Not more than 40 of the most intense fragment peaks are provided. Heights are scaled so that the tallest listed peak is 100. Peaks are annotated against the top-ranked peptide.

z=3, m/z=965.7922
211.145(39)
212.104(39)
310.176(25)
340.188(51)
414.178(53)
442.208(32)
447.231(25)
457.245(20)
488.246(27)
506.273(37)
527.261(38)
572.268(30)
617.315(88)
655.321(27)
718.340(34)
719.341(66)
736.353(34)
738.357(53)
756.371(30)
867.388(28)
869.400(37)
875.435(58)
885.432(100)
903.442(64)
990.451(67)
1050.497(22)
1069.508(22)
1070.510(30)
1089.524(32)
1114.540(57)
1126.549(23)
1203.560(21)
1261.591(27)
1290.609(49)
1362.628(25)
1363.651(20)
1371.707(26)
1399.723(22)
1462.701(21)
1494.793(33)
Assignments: {"internal PN": 212.104, "y2": 310.176, "b3": 414.178, "y3": 457.245, "b4": 527.261, "y4": 572.268, "b6": 655.321, "y5": 719.341, "b7-H2O": 738.357, "b7": 756.371, "y7": 875.435, "b8-H2O": 885.432, "b8": 903.442, "y8": 990.451, "y19++": 1070.510, "y9": 1089.524, "b10": 1114.540, "y10": 1203.560, "b11": 1261.591, "y11": 1290.609, "b12": 1362.628, "y13": 1462.701}
First choice: [Acetyl]-AYHLGATFPNFTATASNVDGVFDFYK
Confidence: 0.99
Chemical formula: C136H187N31O40; Theoretical neutral mass: 2894.3552 Da; Share of listed intensity explained: 61%; Bond coverage: 18 of 25; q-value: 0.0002; Source protein: 1-cys peroxidoxin (1-CysPxn, Q9XXW9); Residues: 2-27

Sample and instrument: This sample is of Plasmodium falciparum 3D7 origin. Experimental condition: strain: 3D7. The peptides come from proteins digested with trypsin. Instrument: Q Exactive HF-X; fragmentation: HCD.